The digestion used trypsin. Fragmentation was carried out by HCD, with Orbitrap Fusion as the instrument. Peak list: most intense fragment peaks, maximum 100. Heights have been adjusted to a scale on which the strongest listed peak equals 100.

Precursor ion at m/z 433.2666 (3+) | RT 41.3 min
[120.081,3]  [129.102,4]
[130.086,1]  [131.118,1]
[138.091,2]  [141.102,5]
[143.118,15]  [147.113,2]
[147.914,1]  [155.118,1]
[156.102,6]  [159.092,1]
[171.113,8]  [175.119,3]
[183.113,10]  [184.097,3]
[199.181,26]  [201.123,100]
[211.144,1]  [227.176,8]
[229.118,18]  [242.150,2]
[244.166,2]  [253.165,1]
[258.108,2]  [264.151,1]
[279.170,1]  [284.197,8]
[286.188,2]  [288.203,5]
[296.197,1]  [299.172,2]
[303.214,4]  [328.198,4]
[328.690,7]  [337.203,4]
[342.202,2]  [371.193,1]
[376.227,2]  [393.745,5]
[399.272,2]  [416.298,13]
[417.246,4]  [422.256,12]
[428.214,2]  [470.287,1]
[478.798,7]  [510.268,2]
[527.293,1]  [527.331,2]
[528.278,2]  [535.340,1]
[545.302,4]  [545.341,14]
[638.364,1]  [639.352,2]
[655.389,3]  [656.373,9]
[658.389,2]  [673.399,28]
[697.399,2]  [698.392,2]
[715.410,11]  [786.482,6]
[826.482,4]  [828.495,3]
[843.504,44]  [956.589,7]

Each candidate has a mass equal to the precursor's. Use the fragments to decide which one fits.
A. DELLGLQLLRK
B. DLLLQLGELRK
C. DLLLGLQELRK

Choose C, DLLLGLQELRK. Matched b and y ions by option: 3 for A, 11 for B and 15 for C.

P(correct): 0.99
Annotated peaks: y1-H2O (129.102), y1-NH3 (130.086), internal-LG-CO (143.118), y1 (147.113), internal-LG (171.113), internal-LL-CO (199.181), a2 (201.123), internal-LL (227.176), b2 (229.118), internal-LQ (242.150), internal-QE (258.108), internal-LLG (284.197), y2-NH3 (286.188), internal-GLQ (299.172), y2 (303.214), y5-H2O++ (328.198), y5-NH3++ (328.690), y5++ (337.203), b3 (342.202), internal-LQE (371.193), y6++ (393.745), y3-NH3 (399.272), y3 (416.298), y7++ (422.256), internal-GLQE (428.214), y8-NH3++ (470.287), y8++ (478.798), internal-QELR (527.293), y4-H2O (527.331), y9++ (535.340), y4 (545.341), y5-H2O (655.389), y5-NH3 (656.373), y5 (673.399), y6 (786.482), y7-NH3 (826.482), y7 (843.504), y8 (956.589)